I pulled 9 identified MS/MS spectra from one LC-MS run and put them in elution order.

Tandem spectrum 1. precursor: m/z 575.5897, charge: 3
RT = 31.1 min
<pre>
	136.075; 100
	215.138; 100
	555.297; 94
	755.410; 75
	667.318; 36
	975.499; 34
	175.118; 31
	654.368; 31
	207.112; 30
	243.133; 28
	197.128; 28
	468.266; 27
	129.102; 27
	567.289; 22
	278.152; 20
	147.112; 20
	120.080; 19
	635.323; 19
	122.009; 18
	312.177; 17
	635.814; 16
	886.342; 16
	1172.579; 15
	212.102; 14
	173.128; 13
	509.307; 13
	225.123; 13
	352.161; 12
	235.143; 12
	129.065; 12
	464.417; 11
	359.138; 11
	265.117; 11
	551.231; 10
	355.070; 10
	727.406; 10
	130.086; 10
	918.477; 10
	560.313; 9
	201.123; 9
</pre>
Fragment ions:
175.118  y1 +R
312.177  y2 +H
468.266  y4 +GV
555.297  y5 +S
278.152  y5++
654.368  y6 +V
755.410  y7 +T
918.477  y8 +Y
975.499  y9 +G
667.318  y13++
243.133  b2 +EI
1172.579  y12-CH4SO
635.323  y13-CH4SO++
225.123  b2-H2O
215.138  a2
173.128  internal TV-CO
201.123  internal TV
212.102  internal PGG
265.117  internal YT
359.138  internal PGGM[+15.9949]
136.075  immonium Y
Sequences that fit:
* EIC[+45.9877]PGGM[+15.9949]GYTVSGVHR | probable
Precursor neutral mass: 1723.747 Da

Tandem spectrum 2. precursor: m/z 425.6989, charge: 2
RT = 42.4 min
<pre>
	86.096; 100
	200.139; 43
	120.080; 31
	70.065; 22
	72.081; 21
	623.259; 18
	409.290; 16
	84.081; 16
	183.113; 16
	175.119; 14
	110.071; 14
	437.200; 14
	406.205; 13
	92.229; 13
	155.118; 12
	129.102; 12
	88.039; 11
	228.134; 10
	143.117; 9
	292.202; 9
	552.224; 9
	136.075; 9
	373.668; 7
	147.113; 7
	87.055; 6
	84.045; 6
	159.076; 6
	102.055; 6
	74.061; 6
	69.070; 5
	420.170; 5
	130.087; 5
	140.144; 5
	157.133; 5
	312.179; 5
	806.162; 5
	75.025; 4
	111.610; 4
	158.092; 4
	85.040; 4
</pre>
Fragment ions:
175.119  y1 +R
437.200  y3 +C[+45.9877]L
552.224  y4 +D
623.259  y5 +A
228.134  b2 +NL
158.092  y1-NH3
420.170  y3-NH3
87.055  a1
200.139  a2
86.096  immonium L/I
88.039  immonium D
Sequences that fit:
* NLADC[+45.9877]LR | probable
Protein: Proteasome subunit beta (PSMB2, A0A8C0QE86); Species: Canis lupus; Precursor neutral mass: 849.383 Da

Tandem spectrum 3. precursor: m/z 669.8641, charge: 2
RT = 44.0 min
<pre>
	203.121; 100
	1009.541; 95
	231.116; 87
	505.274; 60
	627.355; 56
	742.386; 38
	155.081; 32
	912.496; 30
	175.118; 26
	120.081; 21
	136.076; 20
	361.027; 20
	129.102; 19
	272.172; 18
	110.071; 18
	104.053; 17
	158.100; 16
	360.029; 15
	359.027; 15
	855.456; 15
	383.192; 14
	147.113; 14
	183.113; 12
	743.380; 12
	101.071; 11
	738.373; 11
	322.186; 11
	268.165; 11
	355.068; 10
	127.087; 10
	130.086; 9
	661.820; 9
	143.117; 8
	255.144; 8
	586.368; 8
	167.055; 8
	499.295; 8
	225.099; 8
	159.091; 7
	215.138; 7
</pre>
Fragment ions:
175.118  y1 +R
272.172  y2 +P
499.295  y4 +QV
627.355  y6 +GA
742.386  y7 +D
912.496  y9 +GL
1009.541  y10 +P
505.274  y10++
231.116  b2 +MV
255.144  y2-NH3
203.121  a2
127.087  internal PG-CO
155.081  internal PG
268.165  internal PGL
383.192  internal PGLD
101.071  immonium Q
104.053  immonium M
Sequences that fit:
* MVVPGLDGAQVPR | secure
Modifications: none; Bond coverage: 8 of 12; Precursor neutral mass: 1337.714 Da; Order taken from the database: M1-V2, G5-L6, G8-A9, Q10-V11

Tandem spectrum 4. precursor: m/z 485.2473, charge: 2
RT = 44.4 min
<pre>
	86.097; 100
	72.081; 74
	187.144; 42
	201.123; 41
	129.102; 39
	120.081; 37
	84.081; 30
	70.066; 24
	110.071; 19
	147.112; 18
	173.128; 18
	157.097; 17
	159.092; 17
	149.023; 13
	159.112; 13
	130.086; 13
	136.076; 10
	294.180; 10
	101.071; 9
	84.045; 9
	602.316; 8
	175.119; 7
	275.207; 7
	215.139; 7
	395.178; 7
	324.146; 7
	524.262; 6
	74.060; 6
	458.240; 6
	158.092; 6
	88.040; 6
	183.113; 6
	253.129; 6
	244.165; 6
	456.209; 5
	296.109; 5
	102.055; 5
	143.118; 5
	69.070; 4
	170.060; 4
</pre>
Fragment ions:
147.112  y1 +K
296.109  y2 +C[+45.9877]
395.178  y3 +V
157.097  b2 +VG
130.086  y1-NH3
458.240  b5-H2O
129.102  a2
72.081  immonium V
74.060  immonium T
84.081  immonium K-NH3
120.081  immonium F
Sequences that fit:
* VGAFTVVC[+45.9877]K | probable
Protein: Aspartate aminotransferase (GOT2, A0A8I3MPF7); Species: Canis lupus; Precursor neutral mass: 968.480 Da

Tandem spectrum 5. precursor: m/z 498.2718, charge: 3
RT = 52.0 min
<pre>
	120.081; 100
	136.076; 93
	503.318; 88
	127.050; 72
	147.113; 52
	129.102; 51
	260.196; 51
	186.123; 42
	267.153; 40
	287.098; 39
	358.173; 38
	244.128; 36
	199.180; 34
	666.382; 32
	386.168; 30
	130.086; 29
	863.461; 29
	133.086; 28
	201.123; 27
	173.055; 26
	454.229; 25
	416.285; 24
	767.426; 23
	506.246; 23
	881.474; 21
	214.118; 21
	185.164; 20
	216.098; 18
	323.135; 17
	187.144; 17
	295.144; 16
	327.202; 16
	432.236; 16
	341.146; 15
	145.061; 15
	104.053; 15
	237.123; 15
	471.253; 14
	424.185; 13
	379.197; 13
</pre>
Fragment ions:
147.113  y1 +K
260.196  y2 +L
416.285  y4 +GV
503.318  y5 +S
666.382  y6 +Y
767.426  y7 +T
881.474  y8 +N
173.055  b2 +GD
287.098  b3 +N
386.168  b4 +V
129.102  y1-H2O
130.086  y1-NH3
863.461  y8-H2O
432.236  y8-H2O++
145.061  a2
358.173  a4
186.123  internal NV-CO
214.118  internal NV
216.098  internal NT
244.128  internal SGV
327.202  internal NVL
136.076  immonium Y
Sequences that fit:
* GDNVLINTYSGVLK | secure
Modifications: none; Bond coverage: 10 of 13; Protein: mitogen-activated protein kinase kinase kinase (MAP3K5, A0A8C0M897); Species: Canis lupus; Precursor neutral mass: 1491.794 Da; Order taken from the database: G1-D2, G11-V12

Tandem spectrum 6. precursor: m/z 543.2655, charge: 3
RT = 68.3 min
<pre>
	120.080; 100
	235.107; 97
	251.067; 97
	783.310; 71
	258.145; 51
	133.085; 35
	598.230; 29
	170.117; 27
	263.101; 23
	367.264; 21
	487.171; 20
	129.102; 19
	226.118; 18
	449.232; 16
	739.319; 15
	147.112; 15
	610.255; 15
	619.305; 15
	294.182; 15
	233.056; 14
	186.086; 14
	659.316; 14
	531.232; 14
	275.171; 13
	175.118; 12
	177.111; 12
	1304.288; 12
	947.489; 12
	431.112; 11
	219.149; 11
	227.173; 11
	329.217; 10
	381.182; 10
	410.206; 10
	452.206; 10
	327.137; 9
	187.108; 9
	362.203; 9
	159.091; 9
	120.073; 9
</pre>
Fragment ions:
147.112  y1 +K
275.171  y2 +Q
362.203  y3 +S
449.232  y4 +S
598.230  y5 +C[+45.9877]
783.310  y7 +GQ
263.101  b2 +DF
619.305  b6
129.102  y1-H2O
258.145  y2-NH3
235.107  a2
186.086  internal GQ
187.108  internal VS
227.173  internal LL
120.080  immonium F
Sequences that fit:
* DFVSGLLIGQC[+45.9877]SSQK | probable
Precursor neutral mass: 1626.775 Da

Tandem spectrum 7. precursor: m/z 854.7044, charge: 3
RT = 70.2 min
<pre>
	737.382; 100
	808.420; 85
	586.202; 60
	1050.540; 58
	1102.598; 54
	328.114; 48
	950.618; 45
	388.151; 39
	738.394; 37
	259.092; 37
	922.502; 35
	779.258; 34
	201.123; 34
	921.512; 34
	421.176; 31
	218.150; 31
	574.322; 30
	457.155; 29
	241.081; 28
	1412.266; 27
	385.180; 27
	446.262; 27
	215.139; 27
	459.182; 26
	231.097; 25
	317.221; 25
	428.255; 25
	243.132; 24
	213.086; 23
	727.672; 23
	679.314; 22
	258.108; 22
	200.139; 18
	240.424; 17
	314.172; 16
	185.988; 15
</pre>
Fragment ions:
218.150  y2 +AK
317.221  y3 +V
574.322  y5 +EQ
737.382  y6 +Y
808.420  y7 +A
921.512  y8 +L
1050.540  y9 +E
259.092  b2 +EE
200.139  y2-H2O
201.123  y2-NH3
428.255  y4-NH3
241.081  b2-H2O
388.151  b3-H2O
459.182  b4-H2O
231.097  a2
213.086  internal PD
215.139  internal EI-CO
243.132  internal EI
258.108  internal EQ
314.172  internal ELA
328.114  internal PDD
457.155  internal PDDE
586.202  internal PDDEE
Sequences that fit:
* EEFASTC[+45.9877]PDDEEIELAYEQVAK | probable
Precursor neutral mass: 2561.091 Da

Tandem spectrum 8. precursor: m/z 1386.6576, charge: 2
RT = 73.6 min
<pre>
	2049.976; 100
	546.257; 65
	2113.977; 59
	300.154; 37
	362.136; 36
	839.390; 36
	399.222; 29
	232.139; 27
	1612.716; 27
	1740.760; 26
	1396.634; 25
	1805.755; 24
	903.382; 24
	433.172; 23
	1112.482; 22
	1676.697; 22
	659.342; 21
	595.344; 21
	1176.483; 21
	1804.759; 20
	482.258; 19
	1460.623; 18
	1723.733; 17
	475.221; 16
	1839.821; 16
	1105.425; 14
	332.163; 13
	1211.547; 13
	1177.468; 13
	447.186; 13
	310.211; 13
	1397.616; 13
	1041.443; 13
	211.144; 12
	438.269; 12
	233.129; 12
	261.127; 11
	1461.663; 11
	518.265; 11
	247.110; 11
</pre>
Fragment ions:
232.139  y2 +GR
903.382  y7
1176.483  y10 +ASD
1460.623  y13 +GQV
1676.697  y15 +SE
1804.759  y16 +Q
2113.977  y19 +PLV
300.154  b3 +ALD
399.222  b4 +V
546.257  b5 +M[+15.9949]
659.342  b6 +I
839.390  y7-CH4SO
1041.443  y9-CH4SO
1112.482  y10-CH4SO
1211.547  y11-CH4SO
1396.634  y13-CH4SO
1740.760  y16-CH4SO
1839.821  y17-CH4SO
2049.976  y19-CH4SO
482.258  b5-CH4SO
595.344  b6-CH4SO
518.265  a5
310.211  internal PLV
362.136  internal DVM[+15.9949]
438.269  internal PLVQ
475.221  internal LDVM[+15.9949]
1805.755  y16 isotope
Sequences that fit:
* ALDVM[+15.9949]IPLVQSEGQVASDM[+15.9949]YC[+45.9877]LVGR | probable
Protein: mitogen-activated protein kinase kinase kinase (MAP3K5, A0A8C0M897); Species: Canis lupus; Precursor neutral mass: 2771.301 Da

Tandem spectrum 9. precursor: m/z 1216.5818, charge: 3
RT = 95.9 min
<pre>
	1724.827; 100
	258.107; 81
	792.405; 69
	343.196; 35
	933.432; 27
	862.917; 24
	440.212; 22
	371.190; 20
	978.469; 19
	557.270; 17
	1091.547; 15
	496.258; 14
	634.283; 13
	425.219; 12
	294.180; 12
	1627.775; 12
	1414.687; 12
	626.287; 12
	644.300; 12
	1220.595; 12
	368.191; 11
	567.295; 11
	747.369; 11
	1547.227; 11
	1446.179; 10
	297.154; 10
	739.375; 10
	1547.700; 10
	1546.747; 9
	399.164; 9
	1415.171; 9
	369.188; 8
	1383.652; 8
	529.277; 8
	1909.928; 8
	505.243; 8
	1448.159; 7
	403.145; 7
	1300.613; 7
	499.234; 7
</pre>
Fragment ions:
294.180  y2 +FK
425.219  y3 +M
496.258  y4 +A
567.295  y5 +A
792.405  y7 +PQ
978.469  y9 +GE
1091.547  y10 +L
1220.595  y11 +E
1383.652  y12 +Y
1627.775  y14 +PF
1724.827  y15 +P
862.917  y15++
1909.928  y17 +GK
1446.179  y26++
258.107  b3 +AAD
371.190  b4 +I
557.270  b5 +W
644.300  b6 +S
626.287  b6-H2O
739.375  b7-H2O
343.196  a4
529.277  a5
297.154  internal PQA
368.191  internal PQAA
499.234  internal PQAAM
505.243  internal PPFY
634.283  internal PPFYE
747.369  internal PPFYEL
Sequences that fit:
* AADIWSLGC[+45.9877]TIIEM[+15.9949]ATGKPPFYELGEPQAAMFK | probable
Protein: mitogen-activated protein kinase kinase kinase (MAP3K5, A0A8C0M897); Species: Canis lupus; Precursor neutral mass: 3646.724 Da

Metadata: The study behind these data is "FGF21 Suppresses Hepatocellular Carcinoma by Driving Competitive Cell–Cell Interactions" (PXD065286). Source organism: Canis lupus familiaris. Conditions of this sample: strain: MDCK; material: cells; genotype: FLAG-tagged ASK1 stable expression with tetracycline-inducible Scrib shRNA; extract: biotin switch, anti-FLAG immunoprecipitation of ASK1, trypsin digest. Protease: trypsin. Measured on Q Exactive.